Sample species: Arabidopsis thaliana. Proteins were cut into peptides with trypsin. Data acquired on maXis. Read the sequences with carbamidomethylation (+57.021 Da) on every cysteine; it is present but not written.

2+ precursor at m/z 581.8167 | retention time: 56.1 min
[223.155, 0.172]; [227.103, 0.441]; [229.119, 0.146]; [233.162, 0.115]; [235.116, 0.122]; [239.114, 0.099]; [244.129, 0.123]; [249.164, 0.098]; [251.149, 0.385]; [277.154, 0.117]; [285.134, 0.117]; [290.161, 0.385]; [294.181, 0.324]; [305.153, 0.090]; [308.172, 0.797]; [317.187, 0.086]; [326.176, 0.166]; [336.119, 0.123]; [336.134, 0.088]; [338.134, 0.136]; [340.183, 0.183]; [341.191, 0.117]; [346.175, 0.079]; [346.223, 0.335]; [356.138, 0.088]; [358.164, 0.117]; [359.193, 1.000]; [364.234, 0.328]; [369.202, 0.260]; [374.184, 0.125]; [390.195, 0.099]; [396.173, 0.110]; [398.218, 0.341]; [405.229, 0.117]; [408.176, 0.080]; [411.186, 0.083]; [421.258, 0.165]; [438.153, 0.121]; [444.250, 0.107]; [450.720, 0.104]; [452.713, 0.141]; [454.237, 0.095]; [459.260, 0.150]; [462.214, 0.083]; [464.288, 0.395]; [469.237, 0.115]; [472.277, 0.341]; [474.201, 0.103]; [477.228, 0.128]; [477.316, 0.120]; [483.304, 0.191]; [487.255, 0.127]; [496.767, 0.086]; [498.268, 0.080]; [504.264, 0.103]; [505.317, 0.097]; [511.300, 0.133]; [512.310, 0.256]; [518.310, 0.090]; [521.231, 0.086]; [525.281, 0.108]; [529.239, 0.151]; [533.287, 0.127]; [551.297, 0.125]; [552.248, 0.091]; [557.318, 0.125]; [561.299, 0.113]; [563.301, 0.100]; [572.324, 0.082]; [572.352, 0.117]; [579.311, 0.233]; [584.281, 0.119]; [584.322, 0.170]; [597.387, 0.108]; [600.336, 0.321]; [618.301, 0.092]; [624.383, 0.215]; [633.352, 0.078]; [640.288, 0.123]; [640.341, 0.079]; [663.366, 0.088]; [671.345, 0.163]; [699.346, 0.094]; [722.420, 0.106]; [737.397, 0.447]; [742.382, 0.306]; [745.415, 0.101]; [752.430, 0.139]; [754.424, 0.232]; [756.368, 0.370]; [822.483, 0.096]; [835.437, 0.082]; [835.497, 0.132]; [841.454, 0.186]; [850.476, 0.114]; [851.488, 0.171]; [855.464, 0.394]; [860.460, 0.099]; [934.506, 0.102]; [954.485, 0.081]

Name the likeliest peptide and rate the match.
GLHLYDGLFK (very strong)

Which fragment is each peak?
294.181: y2, 464.288: y4, 579.311: y5, 290.161: y5^2, 742.382: y6, 855.464: y7, 496.767: y8^2, 308.172: b3, 421.258: b4, 584.322: b5, 699.346: b6, 756.368: b7, 277.154: y2-NH3, 561.299: y5-H2O, 336.119: internal-YDG, 364.234: internal-LHL, 529.239: internal-HLYD